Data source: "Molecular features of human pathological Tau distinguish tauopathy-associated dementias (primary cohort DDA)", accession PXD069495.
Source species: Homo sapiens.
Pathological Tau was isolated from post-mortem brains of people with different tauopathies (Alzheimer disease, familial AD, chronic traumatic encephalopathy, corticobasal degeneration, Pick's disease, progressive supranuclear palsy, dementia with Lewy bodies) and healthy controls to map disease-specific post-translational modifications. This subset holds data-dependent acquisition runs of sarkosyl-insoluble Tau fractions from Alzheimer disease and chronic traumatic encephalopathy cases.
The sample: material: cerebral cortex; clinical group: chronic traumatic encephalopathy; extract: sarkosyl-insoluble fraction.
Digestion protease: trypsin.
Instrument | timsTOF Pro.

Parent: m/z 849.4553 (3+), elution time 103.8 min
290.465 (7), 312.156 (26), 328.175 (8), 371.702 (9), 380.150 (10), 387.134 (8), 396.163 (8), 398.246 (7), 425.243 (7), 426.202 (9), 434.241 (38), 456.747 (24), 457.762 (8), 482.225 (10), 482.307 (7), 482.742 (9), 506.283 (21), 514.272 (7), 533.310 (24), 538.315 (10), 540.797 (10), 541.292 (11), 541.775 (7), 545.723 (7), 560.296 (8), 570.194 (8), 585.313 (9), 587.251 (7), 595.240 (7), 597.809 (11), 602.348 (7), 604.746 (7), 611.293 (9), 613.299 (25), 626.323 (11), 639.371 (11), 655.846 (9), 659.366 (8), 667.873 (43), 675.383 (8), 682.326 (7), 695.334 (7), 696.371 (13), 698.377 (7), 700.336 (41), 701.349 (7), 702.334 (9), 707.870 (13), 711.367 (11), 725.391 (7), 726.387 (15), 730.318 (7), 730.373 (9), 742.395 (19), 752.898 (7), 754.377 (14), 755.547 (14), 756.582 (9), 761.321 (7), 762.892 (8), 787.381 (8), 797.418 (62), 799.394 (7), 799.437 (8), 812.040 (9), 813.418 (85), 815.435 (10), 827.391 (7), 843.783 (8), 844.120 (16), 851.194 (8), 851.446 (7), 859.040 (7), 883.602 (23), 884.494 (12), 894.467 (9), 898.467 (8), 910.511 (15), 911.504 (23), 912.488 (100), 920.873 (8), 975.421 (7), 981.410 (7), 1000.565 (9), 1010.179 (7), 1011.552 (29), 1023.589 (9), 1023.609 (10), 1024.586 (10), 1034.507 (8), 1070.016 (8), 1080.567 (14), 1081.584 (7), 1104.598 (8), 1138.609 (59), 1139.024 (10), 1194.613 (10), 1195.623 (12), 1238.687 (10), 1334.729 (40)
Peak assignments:
- 434.241: y3 +TWK
- 533.310: y4 +V
- 696.371: y5 +Y
- 797.418: y6 +T
- 910.511: y7 +L
- 1023.589: y8 +I
- 1138.609: y9 +D
- 1334.729: y11 +PV
- 667.873: y11^2+
- 587.251: b5
- 700.336: b6 +I
- 813.418: b7 +I
- 912.488: b8 +V
- 1011.552: b9 +V
- 659.366: y11-NH3^2+
- 682.326: b6-H2O
- 1194.613: b11-H2O
- 884.494: a8
- 843.783: precursor-NH3^3+
- 312.156: internal PVD
- 387.134: internal PDC(+71.04)
- 425.243: internal PVDI
- 426.202: internal NPVD
- 613.299: internal PDC(+71.04)II
- 639.371: internal PVDILT
- 726.387: internal PDC(+71.04)III
- 844.120: precursor-NH3^3+ 13C
- 1024.586: y8 13C
- 1195.623: b11-H2O 13C
Candidate sequences: {"SPDC(+71.04)IIIVVSNPVDILTYVTWK": "high"}
Mods: propionamide on C4; Formula: C118H188N26O34S; Theoretical neutral mass: 2545.3502 Da; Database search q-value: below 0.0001; Protein: L-lactate dehydrogenase B chain (LDHB, P07195); Residues: 129-150; Neutral mass: 2545.344 Da